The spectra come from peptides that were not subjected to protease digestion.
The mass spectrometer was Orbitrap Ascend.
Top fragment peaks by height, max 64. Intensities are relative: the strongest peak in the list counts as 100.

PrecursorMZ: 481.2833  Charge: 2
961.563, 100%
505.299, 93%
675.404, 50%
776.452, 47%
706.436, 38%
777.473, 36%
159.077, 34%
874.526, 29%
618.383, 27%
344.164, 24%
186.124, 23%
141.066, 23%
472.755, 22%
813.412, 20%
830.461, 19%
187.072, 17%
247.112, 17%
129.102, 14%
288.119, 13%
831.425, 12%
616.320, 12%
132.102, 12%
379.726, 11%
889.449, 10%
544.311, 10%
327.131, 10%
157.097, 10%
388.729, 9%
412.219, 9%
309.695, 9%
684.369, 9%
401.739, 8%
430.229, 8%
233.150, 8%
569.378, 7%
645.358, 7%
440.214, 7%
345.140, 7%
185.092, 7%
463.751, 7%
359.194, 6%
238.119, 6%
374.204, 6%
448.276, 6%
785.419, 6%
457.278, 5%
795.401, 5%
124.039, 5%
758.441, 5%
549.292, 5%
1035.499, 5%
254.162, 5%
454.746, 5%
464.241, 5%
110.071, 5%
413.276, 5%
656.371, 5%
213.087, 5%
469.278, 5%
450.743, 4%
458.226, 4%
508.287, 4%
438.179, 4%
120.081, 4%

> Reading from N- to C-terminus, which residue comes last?
Leucine or isoleucine, written L/I.

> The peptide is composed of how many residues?
9 amino acid residues.

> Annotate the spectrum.
- 110.071: imm(H)
- 132.102: y1
- 157.097: a2
- 185.092: b2
- 238.119: b3-H2O
- 359.194: b7++
- 413.276: y4
- 549.292: b5
- 569.378: y5
- 706.436: y6
- 777.473: y7
- 830.461: b8
- 874.526: y8
- 961.563: parent

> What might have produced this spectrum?
1. SPAHRPALL, very high
Probable second peptide in the scan: GETGLGKSTL (2+, m/z 481.76): b2 187.072, y2 233.150, b3 288.119, b4 345.140, y4 448.276, b5 458.226, y5 505.299, y6 618.383, y7 675.404, y8 776.452, b9 831.425